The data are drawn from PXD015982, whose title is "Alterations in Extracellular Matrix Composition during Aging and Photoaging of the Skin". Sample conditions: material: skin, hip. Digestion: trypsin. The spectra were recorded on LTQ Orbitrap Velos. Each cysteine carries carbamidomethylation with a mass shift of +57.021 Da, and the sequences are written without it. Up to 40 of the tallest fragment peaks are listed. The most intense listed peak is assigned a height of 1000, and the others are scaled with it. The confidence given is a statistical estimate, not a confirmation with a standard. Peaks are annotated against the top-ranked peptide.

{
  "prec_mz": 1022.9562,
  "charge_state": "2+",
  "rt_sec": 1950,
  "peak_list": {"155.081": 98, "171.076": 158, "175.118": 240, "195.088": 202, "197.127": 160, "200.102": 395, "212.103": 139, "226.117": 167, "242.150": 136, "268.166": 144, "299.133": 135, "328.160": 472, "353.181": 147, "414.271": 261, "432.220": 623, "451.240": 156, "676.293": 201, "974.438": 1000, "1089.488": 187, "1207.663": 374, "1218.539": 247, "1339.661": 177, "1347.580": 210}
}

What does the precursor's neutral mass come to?
2043.898 Da. Working: subtract the proton mass 1.00728 from the m/z, then multiply by 2.

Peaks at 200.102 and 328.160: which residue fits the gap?
Measured gap 128.058 versus residue mass 128.059: a match to glutamine (Q).

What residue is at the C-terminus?
Arginine, symbol R.

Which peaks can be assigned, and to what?
y1: 175.12
b2: 200.10
internal QL: 242.15
b3: 328.16
y3: 432.22
y5: 676.29
y8: 974.44
y9: 1089.49
y10: 1218.54
y11: 1347.58

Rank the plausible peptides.
AQQLQEEEDGLQEDQER [firm, 99%]